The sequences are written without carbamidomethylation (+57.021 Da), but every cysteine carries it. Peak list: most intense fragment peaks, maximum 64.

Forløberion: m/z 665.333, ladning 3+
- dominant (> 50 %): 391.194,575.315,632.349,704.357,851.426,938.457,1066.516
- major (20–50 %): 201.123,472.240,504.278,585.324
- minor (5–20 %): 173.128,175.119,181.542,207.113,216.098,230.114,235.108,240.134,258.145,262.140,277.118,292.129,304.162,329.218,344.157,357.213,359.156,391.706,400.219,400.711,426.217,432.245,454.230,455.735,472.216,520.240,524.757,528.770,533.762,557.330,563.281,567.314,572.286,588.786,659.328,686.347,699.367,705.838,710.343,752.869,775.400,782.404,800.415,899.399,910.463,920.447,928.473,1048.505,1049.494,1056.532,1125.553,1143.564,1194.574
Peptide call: LSGVDINTQQSFEALSER (confidence 99%)
Modified residues: none | Formula: C84H136N24O32 | Calculated mass: 1992.9752 Da | Share of listed intensity explained: 80% | From protein: 26S proteasome non-ATPase regulatory subunit 14 (PSMD14, O00487)
Ion assignments:
173.13	a2
175.12	y1
201.12	b2
207.11	int(SF-CO)
216.10	int(NT)
230.11	int(TQ)
235.11	int(SF)
240.13	b3-H2O
258.15	b3
277.12	int(FE)
304.16	y2
329.22	a4
344.16	int(NTQ)
357.21	b4
359.16	int(SGVD)
391.19	y3
426.22	y7++
454.23	b5-H2O
472.22	int(NTQQ)
472.24	b5
504.28	y4
524.76	y9-H2O++
533.76	y9++
557.33	a6
567.31	b6-H2O
575.32	y5
585.32	b6
588.79	y10-H2O++
659.33	precursor-H2O+++
686.35	y6-H2O
699.37	b7
704.36	y6
752.87	y13-H2O++
782.40	b8-H2O
800.42	b8
851.43	y7
910.46	b9-H2O
920.45	y8-H2O
928.47	b9
938.46	y8
1048.51	y9-H2O
1049.49	y9-NH3
1056.53	b10
1066.52	y9
1125.55	b11-H2O
1143.56	b11
1194.57	y10

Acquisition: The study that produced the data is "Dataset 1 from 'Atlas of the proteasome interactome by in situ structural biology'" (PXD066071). The biological source of the sample is Homo sapiens. In situ photo-crosslinking (SDA, UV) of HCT116 cells with a tagged proteasome subunit, followed by pull-down and crosslinking mass spectrometry to map proteasome interactions. These runs are size-exclusion fractions of enriched crosslinked peptides from the 26S proteasome, measured with a BoxCar method. Sample conditions: treatment: in situ SDA crosslinking with UV; fraction: SEC fraction 8. Protein cleavage by trypsin. Spectra were acquired on Orbitrap Eclipse.